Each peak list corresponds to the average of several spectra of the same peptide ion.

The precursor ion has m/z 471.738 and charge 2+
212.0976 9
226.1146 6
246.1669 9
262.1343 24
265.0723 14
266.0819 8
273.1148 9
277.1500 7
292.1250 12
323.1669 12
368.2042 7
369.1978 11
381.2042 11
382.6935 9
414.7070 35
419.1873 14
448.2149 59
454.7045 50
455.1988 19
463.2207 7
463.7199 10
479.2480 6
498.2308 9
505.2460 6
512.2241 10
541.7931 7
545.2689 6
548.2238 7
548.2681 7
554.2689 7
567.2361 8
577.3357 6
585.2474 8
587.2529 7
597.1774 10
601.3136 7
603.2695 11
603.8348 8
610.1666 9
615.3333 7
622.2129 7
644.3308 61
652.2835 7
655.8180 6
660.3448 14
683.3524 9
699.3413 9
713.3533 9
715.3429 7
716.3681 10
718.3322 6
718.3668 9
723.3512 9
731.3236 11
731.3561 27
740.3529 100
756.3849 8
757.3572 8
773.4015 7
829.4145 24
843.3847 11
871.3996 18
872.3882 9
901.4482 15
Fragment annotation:
* 212.0976 = b2
* 262.1343 = y2
* 381.2042 = internal-PSPV
* 414.7070 = y7 2+
* 448.2149 = y3
* 463.2207 = precursor-NH3 2+
* 498.2308 = internal-PVWD
* 644.3308 = y5
* 713.3533 = y6-H2O
* 731.3561 = y6
Suggested sequence: NPSPVWDK (prob. 99%)
Molecular formula: C43H63N11O13 | Intensity explained: 28% | Cleavages seen: 5 of 7

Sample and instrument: The biological material was derived from Zea mays. Peptides were fragmented with CID.